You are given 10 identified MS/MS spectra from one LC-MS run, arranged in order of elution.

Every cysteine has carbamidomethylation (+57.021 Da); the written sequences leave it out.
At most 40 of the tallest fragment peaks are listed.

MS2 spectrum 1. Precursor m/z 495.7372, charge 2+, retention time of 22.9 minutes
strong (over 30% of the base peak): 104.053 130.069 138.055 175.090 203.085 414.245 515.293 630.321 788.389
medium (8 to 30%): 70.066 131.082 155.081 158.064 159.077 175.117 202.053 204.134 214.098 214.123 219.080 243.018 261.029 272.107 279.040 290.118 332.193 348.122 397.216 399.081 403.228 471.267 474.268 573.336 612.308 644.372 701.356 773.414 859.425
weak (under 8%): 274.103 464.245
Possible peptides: {"MASADTPAAR": "secure, 99%"}
PTMs: none
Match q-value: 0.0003
Explained peaks: y1+ (175.117), y4+ (414.245), y5+ (515.293), y6+ (630.321), y7+ (701.356), y8+ (788.389), y9+ (859.425), b2+ (203.085), b3+ (290.118), y4-NH3+ (397.216), y6-H2O+ (612.308), b3-H2O+ (272.107), a2+ (175.090), internal-AS-CO (131.082), internal-AS (159.077), internal-SAD (274.103), P immonium (70.066), M immonium (104.053)

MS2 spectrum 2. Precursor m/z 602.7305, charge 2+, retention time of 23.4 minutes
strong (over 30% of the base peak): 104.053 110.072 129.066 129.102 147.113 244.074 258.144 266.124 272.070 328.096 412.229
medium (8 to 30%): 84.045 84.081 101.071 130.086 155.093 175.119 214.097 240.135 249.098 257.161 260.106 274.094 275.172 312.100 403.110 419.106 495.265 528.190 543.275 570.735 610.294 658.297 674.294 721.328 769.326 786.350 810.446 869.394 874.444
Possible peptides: {"(pyro)-QCM(ox)QDMHQK": "secure, 99%"}
PTMs: cyclisation to pyroglutamate on the N-terminus and oxidation on M3
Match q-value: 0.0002
Explained peaks: y1+ (147.113), y2+ (275.172), y3+ (412.229), y4+ (543.275), y5+ (658.297), y6+ (786.350), b2+ (272.070), b3+ (419.106), y1-H2O+ (129.102), y1-NH3+ (130.086), y2-H2O+ (257.161), y2-NH3+ (258.144), y6-NH3+ (769.326), y7-CH4SO+ (869.394), a1+ (84.045), a2+ (244.074), p-CH4SO++ (570.735), internal-HQ (266.124), K-NH3 immonium (84.081), Q immonium (101.071), M immonium (104.053), H immonium (110.072)

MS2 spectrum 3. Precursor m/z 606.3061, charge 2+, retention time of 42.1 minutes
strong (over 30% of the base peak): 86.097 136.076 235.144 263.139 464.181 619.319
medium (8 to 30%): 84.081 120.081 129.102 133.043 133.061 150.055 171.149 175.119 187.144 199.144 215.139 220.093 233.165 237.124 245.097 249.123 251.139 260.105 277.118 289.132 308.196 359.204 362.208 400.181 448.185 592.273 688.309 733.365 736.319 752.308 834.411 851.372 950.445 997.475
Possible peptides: {"ITYTNPYPSR": "secure, 99%"}
PTMs: none
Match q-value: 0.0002
Explained peaks: y1+ (175.119), y3+ (359.204), y5+ (619.319), y6+ (733.365), y7+ (834.411), y8+ (997.475), b2+ (215.139), a2+ (187.144), L/I immonium (86.097), Y immonium (136.076)

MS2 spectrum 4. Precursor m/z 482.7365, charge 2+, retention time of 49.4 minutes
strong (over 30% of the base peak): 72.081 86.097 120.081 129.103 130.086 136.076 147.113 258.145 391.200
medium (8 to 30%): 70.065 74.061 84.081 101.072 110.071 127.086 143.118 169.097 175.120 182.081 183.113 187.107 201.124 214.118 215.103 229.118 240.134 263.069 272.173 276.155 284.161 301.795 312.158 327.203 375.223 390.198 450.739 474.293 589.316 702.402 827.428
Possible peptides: {"M(ox)DIDVVEK": "secure, 99%"}
PTMs: oxidation on M1
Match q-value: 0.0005
Explained peaks: y1+ (147.113), y2+ (276.155), y3+ (375.223), y4+ (474.293), y5+ (589.316), y6+ (702.402), b2+ (263.069), y1-H2O+ (129.103), y1-NH3+ (130.086), y2-H2O+ (258.145), p-CH4SO++ (450.739), internal-DV-CO (187.107), internal-DI-CO (201.124), internal-DV (215.103), internal-DI (229.118), V immonium (72.081), K-NH3 immonium (84.081), L/I immonium (86.097)

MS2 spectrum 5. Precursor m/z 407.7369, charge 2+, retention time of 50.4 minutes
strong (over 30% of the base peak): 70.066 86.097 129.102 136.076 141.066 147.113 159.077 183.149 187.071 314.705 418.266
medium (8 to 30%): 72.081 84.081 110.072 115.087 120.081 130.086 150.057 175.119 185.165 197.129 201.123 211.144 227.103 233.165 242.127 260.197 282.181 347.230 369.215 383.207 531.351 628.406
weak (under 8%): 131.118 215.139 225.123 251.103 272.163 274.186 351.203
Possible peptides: {"ADPLASLK": "secure, 99%"}
PTMs: none
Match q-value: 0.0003
Species: Mus musculus
Explained peaks: y1+ (147.113), y2+ (260.197), y3+ (347.230), y4+ (418.266), y5+ (531.351), y6+ (628.406), y6++ (314.705), b2+ (187.071), y1-H2O+ (129.102), y1-NH3+ (130.086), y4-NH3++ (201.123), a2+ (159.077), internal-PL-CO (183.149), internal-PL (211.144), internal-LAS (272.163), internal-PLA (282.181), internal-PLAS (369.215), P immonium (70.066), K-NH3 immonium (84.081), L/I immonium (86.097)

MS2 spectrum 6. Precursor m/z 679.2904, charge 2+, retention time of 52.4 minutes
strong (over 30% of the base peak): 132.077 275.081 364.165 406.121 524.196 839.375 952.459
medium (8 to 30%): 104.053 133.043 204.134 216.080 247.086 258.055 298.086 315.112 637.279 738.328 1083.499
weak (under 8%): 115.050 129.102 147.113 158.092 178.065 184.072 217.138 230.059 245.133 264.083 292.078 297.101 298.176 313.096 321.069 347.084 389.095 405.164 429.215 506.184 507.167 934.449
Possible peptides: {"NCMLTTLCCGK": "secure, 99%"}
PTMs: only the fixed ones
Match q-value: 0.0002
Species: Mus musculus
Explained peaks: y1+ (147.113), y2+ (204.134), y3+ (364.165), y4+ (524.196), y5+ (637.279), y6+ (738.328), y7+ (839.375), y8+ (952.459), y9+ (1083.499), b2+ (275.081), b3+ (406.121), y1-H2O+ (129.102), y4-H2O+ (506.184), y4-NH3+ (507.167), y8-H2O+ (934.449), b2-NH3+ (258.055), b3-NH3+ (389.095), a2+ (247.086), internal-ML-CO (217.138), internal-ML (245.133), internal-CM-CO (264.083), internal-CM (292.078), internal-CC (321.069), internal-CML (405.164), M immonium (104.053), C(cam) immonium (133.043)

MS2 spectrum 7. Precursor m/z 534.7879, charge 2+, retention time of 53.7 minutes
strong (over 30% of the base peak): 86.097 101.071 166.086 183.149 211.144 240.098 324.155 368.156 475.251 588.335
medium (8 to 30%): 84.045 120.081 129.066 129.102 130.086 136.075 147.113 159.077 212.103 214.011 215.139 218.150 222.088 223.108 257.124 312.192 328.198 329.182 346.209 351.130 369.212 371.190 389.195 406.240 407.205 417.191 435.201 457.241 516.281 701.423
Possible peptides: {"(pyro)-QQQLLEQAK": "secure, 99%"}
PTMs: cyclisation to pyroglutamate on the N-terminus
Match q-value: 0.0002
Explained peaks: y1+ (147.113), y2+ (218.150), y3+ (346.209), y4+ (475.251), y5+ (588.335), y6+ (701.423), b2+ (240.098), b3+ (368.156), y1-H2O+ (129.102), y1-NH3+ (130.086), y3-H2O+ (328.198), y3-NH3+ (329.182), y4-H2O+ (457.241), y7-H2O++ (406.240), b2-H2O+ (222.088), b3-NH3+ (351.130), a1+ (84.045), a2+ (212.103), internal-QQ (257.124), internal-LEQ (371.190), L/I immonium (86.097), Q immonium (101.071)

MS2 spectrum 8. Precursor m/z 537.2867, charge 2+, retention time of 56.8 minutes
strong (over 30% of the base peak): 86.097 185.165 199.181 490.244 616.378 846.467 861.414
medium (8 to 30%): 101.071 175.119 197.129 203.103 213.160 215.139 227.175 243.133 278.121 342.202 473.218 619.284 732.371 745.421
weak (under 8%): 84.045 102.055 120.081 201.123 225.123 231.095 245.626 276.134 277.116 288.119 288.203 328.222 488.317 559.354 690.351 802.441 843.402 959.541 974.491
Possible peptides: {"VLELEPSMR": "secure, 99%"}
PTMs: none
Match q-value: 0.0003
Explained peaks: y1+ (175.119), y4+ (490.244), y4++ (245.626), y5+ (619.284), y6+ (732.371), y7+ (861.414), y8+ (974.491), b2+ (213.160), b3+ (342.202), y4-NH3+ (473.218), y7-H2O+ (843.402), a2+ (185.165), internal-LE-CO (215.139), internal-LE-H2O (225.123), internal-LE (243.133), E-H2O immonium (84.045), L/I immonium (86.097), E immonium (102.055)
Probably mixed in: IITEGASILR, charge 2, m/z 536.82; its peaks: b2+ (227.175), y2+ (288.203), b3+ (328.222), y4+ (488.317), y5+ (559.354), y6+ (616.378), y7+ (745.421), y8+ (846.467)

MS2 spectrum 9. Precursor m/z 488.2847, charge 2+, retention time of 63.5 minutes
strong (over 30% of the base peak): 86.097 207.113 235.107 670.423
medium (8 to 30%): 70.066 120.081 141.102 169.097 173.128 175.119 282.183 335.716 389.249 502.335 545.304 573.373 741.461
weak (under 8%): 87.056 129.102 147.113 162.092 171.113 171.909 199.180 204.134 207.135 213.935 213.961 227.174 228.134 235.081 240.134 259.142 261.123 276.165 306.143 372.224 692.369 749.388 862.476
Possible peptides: {"SFAPAILTR": "secure, 99%"}
PTMs: none
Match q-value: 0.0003
Explained peaks: y1+ (175.119), y2+ (276.165), y3+ (389.249), y4+ (502.335), y5+ (573.373), y6+ (670.423), y6++ (335.716), y7+ (741.461), b2+ (235.107), b3+ (306.143), y2-NH3+ (259.142), y3-NH3+ (372.224), a2+ (207.113), internal-AP-CO (141.102), internal-AP (169.097), internal-IL-CO (199.180), internal-IL (227.174), internal-APA (240.134), internal-PAI (282.183), P immonium (70.066), L/I immonium (86.097), F immonium (120.081)

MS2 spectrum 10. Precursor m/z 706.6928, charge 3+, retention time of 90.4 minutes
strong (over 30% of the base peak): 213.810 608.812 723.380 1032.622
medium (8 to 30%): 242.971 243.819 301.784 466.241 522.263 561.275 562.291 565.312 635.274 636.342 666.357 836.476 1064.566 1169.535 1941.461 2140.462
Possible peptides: {"HAAEIANM(ox)SLDILSAVGSFR": "probable, 90%"}
PTMs: oxidation on M8
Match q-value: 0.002
Species: Mus musculus
Explained peaks: y4+ (466.241), y5+ (565.312), y6+ (636.342), y7+ (723.380), y8+ (836.476), y10+ (1064.566), b5+ (522.263), b11+ (1169.535)

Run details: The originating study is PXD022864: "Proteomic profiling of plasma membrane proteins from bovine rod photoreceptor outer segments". Species listed for the study: Bos taurus and Mus musculus. Proteins were proteolysed with trypsin. Note that the data were acquired on Q Exactive HF with HCD fragmentation.